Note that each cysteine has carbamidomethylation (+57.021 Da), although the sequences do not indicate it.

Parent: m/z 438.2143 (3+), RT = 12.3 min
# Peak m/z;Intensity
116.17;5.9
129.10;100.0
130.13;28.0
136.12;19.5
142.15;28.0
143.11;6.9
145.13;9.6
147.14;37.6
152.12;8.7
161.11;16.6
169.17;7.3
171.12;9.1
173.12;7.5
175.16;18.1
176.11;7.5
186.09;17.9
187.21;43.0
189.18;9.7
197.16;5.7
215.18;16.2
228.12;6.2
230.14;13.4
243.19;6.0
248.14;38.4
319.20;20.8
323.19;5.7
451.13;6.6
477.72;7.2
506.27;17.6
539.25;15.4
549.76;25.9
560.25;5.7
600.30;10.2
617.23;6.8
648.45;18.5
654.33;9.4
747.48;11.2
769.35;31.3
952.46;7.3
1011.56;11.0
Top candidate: ITSGGKDDGYATK
ID confidence: 99%
PTMs: none
Elemental formula: C55H89N15O22
Theoretical neutral mass: 1311.6307 Da
Mass error: -7.3 ppm
Backbone bonds with an ion: 10 of 12
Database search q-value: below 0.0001
Measured neutral mass: 1311.621 Da
Peak identities: 129.10 (y1-H2O) | 187.21 (a2) | 248.14 (y2) | 147.14 (y1) | 769.35 (y7) | 549.76 (y11(2+)) | 319.20 (y3) | 136.12 (imm Y) | 506.27 (y10(2+)) | 215.18 (b2) | 539.25 (y5) | 230.14 (y2-H2O) | 1011.56 (y10) | 600.30 (y12(2+)) | 654.33 (y6) | 477.72 (y9(2+)) | 197.16 (b2-H2O)

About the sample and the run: The biological source of the sample is Prymnesium parvum. Sample conditions: strain: 12B1; material: lyophilized cell pellet; extract: tryptic peptides (urea/SDS lysate). Peptides were produced with trypsin as the protease. The fragmentation method was HCD, and the measurements were made on Orbitrap Fusion. Fragment tolerance: 0.5 m/z.